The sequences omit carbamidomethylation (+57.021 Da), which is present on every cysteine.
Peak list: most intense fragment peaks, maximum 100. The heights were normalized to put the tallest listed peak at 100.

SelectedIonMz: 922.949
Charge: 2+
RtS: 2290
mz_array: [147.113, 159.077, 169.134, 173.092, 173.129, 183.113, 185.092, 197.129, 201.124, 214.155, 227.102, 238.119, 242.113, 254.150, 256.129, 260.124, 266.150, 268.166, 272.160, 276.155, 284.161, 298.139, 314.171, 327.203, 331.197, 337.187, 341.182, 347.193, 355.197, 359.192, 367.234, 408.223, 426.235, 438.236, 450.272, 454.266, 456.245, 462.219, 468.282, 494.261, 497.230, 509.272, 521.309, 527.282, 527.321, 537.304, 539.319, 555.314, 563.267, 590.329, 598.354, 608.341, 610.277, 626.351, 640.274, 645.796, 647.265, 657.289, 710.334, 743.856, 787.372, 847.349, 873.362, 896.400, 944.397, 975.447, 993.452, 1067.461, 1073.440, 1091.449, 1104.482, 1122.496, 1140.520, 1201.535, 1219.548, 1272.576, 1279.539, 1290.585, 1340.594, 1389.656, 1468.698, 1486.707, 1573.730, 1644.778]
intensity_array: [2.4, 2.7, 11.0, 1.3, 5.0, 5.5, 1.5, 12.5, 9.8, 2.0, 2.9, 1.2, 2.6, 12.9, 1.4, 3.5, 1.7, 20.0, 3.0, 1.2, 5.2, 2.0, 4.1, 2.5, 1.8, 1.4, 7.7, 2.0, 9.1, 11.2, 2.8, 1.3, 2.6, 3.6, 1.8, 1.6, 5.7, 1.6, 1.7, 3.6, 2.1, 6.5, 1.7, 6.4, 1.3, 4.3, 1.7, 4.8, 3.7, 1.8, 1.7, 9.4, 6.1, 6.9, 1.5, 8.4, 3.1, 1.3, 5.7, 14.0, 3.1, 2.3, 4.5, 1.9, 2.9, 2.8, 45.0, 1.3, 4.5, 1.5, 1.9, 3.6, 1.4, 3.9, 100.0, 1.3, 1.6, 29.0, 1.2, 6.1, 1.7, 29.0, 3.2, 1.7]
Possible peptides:
  VTASPVAPEPGEFTDAEK, probability 0.99
Modified residues: none
Elemental formula: C81H125N19O30
Intensity explained: 88%
Bond coverage: 15 of 17
Taxon: Synechocystis sp.
Ion assignments: 1219.548 y(11), 993.452 y(9), 1486.707 y(14), 1290.585 y(12), 268.166 int. PVA, 743.856 y(14)²⁺, 254.150 b(3)-H2O, 197.129 int. PV, 359.192 b(4), 169.134 int. PV-CO, 201.124 b(2), 608.341 b(7)-H2O, 355.197 int. ASPV, 645.796 y(12)²⁺, 341.182 b(4)-H2O, 626.351 b(7), 610.277 y(11)²⁺, 1389.656 y(13), 456.245 b(5), 710.334 y(6), 183.113 b(2)-H2O, 284.161 int. SPV, 173.129 a(2), 555.314 b(6), 537.304 b(6)-H2O, 1201.535 y(11)-H2O, 563.267 y(5), 438.236 b(5)-H2O, 494.261 int. PVAPE, 1122.496 y(10), 260.124 int. TAS, 1573.730 y(15), 787.372 y(15)²⁺, 647.265 int. PGEFTD, 272.160 b(3), 227.102 int. PE, 975.447 y(9)-H2O, 159.077 int. AS, 242.113 int. TAS-H2O, 147.113 y(1), 497.230 y(9)²⁺, 347.193 y(3), 298.139 int. APE, 1104.482 y(10)-H2O, 896.400 y(8), 331.197 a(4), 1468.698 y(14)-H2O, 598.354 a(7), 1644.778 y(16), 266.150 int. SPV-H2O, 462.219 y(4), 185.092 int. SP, 256.129 int. ASP, 1272.576 y(12)-H2O, 527.321 a(6), 657.289 int. PEPGEF, 173.092 int. TA, 276.155 y(2), 238.119 int. ASP-H2O

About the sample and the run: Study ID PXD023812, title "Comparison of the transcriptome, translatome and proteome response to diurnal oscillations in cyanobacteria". Species sampled: Synechocystis sp. PCC 6803 substr. GT-I. Conditions of this sample: strain: PCC 6803 substrain GT-I; material: cells; medium: BG-11; setting: turbidostat photobioreactor, artificial day-night light regime, 7% CO2. Digestion: trypsin. The fragmentation method was HCD, and the measurements were made on Q Exactive HF.